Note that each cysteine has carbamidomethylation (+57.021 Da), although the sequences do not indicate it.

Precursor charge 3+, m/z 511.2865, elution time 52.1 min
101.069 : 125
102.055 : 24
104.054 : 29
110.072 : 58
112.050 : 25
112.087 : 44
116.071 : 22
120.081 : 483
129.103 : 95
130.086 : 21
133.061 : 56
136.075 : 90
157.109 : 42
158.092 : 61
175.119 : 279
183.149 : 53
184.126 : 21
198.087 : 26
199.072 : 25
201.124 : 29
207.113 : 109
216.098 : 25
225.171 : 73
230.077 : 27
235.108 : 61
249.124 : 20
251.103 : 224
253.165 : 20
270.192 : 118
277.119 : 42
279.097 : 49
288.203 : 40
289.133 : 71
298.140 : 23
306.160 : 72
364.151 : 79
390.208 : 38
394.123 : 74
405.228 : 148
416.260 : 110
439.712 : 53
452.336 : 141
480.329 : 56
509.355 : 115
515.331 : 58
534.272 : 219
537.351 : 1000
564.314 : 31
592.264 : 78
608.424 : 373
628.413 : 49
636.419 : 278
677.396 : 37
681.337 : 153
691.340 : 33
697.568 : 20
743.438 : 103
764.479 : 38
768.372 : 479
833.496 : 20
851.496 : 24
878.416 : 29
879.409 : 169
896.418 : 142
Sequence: RLPIGVQSFEVMR (confidence 99%)
Formula: C68H114N20O18S; Calculated monoisotopic mass: 1530.8341 Da; Mass error: +2.3 ppm; Share of listed intensity explained: 73%; Bonds covered: 11 of 12; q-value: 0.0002; Neutral mass: 1530.838 Da
Annotation: 537.351 (b5); 120.081 (Imm-F); 768.372 (y6); 608.424 (a6); 175.119 (y1); 636.419 (b6); 534.272 (y4); 879.409 (y7-17); 681.337 (y5); 405.228 (y3); 452.336 (a4); 270.192 (b2); 509.355 (a5); 207.113 (SF-28 internal); 364.151 (SFE internal); 306.160 (y2); 289.133 (y2-17); 235.108 (SF internal); 158.092 (y1-17); 480.329 (b4); 439.712 (y7-18^2); 112.087 (Imm-R-17); 277.119 (FE internal); 157.109 (y1-18); 764.479 (b7); 564.314 (b10^2); 878.416 (y7-18); 104.054 (Imm-M); 198.087 (QS-18 internal); 216.098 (QS internal); 102.055 (Imm-E); 184.126 (b3^2); 833.496 (b8-18); 253.165 (b2-17); 249.124 (FE-28 internal)

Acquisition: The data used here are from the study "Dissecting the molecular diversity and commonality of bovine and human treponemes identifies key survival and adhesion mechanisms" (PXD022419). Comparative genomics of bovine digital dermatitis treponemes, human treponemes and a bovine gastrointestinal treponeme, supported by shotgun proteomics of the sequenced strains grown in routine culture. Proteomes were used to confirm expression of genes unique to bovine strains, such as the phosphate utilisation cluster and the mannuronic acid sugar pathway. Sample conditions: organism: Treponema pedis; material: cell pellet. The digestion used trypsin. Analysis was carried out on Q Exactive.